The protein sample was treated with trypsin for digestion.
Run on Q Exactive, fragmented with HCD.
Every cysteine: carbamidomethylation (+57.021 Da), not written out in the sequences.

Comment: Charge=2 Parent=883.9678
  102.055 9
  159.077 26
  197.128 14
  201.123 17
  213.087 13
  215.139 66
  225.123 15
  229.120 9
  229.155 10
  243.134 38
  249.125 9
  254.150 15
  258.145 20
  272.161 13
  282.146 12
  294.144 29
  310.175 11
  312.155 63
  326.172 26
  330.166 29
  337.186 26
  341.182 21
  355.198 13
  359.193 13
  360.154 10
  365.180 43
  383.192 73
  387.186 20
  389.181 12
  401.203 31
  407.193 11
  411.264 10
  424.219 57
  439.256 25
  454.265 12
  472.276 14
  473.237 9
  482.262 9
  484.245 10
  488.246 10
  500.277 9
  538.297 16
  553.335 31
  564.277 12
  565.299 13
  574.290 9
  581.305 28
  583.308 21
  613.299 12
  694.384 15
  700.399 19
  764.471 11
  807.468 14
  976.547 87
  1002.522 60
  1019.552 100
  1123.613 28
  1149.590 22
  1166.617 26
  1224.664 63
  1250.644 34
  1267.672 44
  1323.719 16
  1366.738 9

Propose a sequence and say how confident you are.
ELSAVTFPDIIR[Deamidated]NYK, 0.90

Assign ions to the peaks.
310.175 y_2 +YK, 424.219 y_3 +N, 581.305 y_4 +R[Deamidated], 694.384 y_5 +I, 807.468 y_6 +I, 1019.552 y_8 +PD, 1166.617 y_9 +F, 1267.672 y_10 +T, 1366.738 y_11 +V, 243.134 b_2 +EL, 330.166 b_3 +S, 401.203 b_4 +A, 500.277 b_5 +V, 407.193 y_3-NH3, 564.277 y_4-NH3, 1002.522 y_8-NH3, 1149.590 y_9-NH3, 1250.644 y_10-NH3, 225.123 b_2-H2O, 312.155 b_3-H2O, 383.192 b_4-H2O, 482.262 b_5-H2O, 583.308 b_6-H2O, 102.055 a_1, 215.139 a_2, 472.276 a_5, 159.077 SA internal, 201.123 LS internal, 213.087 PD internal, 229.120 DI internal, 249.125 TF internal, 254.150 LSA-H2O internal, 258.145 SAV internal, 272.161 LSA internal, 326.172 PDI internal, 359.193 SAVT internal, 360.154 FPD internal, 439.256 PDII internal, 473.237 FPDI internal

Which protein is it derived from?
Signal transducer and activator of transcription 1-alpha/beta (STAT1, P42224), residues 638 to 652.

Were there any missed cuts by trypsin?
It has none.

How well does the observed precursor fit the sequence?
Using the theoretical m/z of 883.9698, one obtains an error of -2.3 ppm.

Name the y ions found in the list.
y2, y3, y4, y5, y6, y8, y9, y10 and y11.